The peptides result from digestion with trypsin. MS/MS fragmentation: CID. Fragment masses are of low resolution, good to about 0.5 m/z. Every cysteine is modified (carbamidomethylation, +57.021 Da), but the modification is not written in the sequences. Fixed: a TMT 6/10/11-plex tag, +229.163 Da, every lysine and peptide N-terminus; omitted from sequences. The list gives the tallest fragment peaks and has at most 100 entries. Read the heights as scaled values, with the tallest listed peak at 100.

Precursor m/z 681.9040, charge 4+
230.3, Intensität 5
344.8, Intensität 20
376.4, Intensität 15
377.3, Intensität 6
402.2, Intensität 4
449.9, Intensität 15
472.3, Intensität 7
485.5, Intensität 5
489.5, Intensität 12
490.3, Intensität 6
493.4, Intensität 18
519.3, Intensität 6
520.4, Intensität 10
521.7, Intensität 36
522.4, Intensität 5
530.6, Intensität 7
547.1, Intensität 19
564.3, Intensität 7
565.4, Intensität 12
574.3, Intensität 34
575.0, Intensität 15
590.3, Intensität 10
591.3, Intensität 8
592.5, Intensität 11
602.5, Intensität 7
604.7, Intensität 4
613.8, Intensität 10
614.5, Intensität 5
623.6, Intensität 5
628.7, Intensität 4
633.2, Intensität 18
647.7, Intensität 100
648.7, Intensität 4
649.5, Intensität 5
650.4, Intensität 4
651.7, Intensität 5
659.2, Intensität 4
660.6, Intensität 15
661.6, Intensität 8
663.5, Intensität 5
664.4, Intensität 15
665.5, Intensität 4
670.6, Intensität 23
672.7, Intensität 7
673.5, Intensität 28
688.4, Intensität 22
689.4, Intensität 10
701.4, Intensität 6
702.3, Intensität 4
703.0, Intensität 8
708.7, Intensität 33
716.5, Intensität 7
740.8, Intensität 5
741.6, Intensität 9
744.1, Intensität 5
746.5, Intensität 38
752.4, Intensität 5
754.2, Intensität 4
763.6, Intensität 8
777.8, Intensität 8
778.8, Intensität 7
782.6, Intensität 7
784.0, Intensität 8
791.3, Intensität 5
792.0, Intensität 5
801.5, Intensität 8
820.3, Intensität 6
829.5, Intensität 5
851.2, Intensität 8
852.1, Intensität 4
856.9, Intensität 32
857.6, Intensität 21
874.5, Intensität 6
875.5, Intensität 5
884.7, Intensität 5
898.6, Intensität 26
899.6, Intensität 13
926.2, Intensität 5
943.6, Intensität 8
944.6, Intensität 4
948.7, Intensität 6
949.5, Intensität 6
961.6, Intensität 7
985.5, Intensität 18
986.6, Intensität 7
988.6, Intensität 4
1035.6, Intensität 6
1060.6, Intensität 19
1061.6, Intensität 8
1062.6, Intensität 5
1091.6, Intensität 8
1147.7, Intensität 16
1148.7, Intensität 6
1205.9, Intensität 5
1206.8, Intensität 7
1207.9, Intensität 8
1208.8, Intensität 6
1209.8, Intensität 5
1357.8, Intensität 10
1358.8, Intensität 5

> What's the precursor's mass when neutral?
Result 2723.587 Da; calc: (m/z − 1.00728) × 4.

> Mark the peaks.
376.4 y1 +K; 489.5 y2 +L; 602.5 y3 +L; 716.5 y4 +N; 829.5 y5 +I; 520.4 y9^3+; 926.2 y11^2+ +YE; 961.6 y12^2+ +A; 874.5 b4; 547.1 b8^3+; 884.7 b9^2+ +E; 590.3 b9^3+; 948.7 b10^2+ +Q; 670.6 b11^3+ +I; 708.7 b12^3+ +N; 746.5 b13^3+ +L; 592.5 y8-18^2+

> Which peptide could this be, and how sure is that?
SKEAYEKDEQINLLK, 0.99

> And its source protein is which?
Golgin subfamily A member 4 (GOLGA4, Q13439), residues 1471 to 1485.

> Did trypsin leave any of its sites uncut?
2, located after K2 and K7.